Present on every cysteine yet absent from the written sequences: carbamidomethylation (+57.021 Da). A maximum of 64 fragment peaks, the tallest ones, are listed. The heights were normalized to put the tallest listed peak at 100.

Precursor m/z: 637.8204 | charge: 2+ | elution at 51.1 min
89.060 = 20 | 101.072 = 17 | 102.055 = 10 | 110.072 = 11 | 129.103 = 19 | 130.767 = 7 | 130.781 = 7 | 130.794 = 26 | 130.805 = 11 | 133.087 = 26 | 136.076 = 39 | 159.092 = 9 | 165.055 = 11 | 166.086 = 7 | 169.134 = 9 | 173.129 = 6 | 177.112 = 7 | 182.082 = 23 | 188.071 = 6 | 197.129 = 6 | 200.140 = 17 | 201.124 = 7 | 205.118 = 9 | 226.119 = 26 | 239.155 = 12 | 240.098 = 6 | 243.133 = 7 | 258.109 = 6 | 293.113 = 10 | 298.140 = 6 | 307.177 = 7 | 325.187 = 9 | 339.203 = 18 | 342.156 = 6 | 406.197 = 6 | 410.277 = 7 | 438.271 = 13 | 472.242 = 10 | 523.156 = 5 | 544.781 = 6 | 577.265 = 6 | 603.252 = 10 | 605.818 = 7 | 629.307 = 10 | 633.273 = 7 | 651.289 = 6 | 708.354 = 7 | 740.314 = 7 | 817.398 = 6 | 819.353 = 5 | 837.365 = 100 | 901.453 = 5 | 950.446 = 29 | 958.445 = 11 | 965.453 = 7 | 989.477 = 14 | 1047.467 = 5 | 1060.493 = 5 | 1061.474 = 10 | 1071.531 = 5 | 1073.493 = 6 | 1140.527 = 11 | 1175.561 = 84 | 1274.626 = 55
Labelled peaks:
101.07 → imm Q
110.07 → imm H
159.09 → imm W
169.13 → a2
197.13 → b2
307.18 → b3-18
325.19 → b3
339.20 → int PQL
342.16 → y2
410.28 → a4
438.27 → b4
603.25 → y5
629.31 → precursor-17(2+)
633.27 → int PHSSSH
740.31 → y6
819.35 → y7-18
837.37 → y7
950.45 → y8
1060.49 → y9-18
1061.47 → y9-17
1175.56 → y10
1274.63 → precursor
What it could be:
  VPQLPHSSSHW	99%
Chemical formula: C58H83N17O16
Precursor error: +4.6 ppm
Matched intensity: 49%
Bonds covered: 7 of 10
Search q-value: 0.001
Source protein: Melanocyte protein PMEL (PMEL, P40967)
Residues: 627-637
Precursor neutral mass: 1273.626 Da

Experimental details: The specimen is from Homo sapiens. Sample conditions: strain: Fibro-iPSC; material: cells; treatment: interferon gamma; dose: 40 ng/mL; time: 72 hours; extract: MHC class I immunoprecipitation (W6/32). No protease was added before measurement. Analysis was carried out on Q Exactive HF.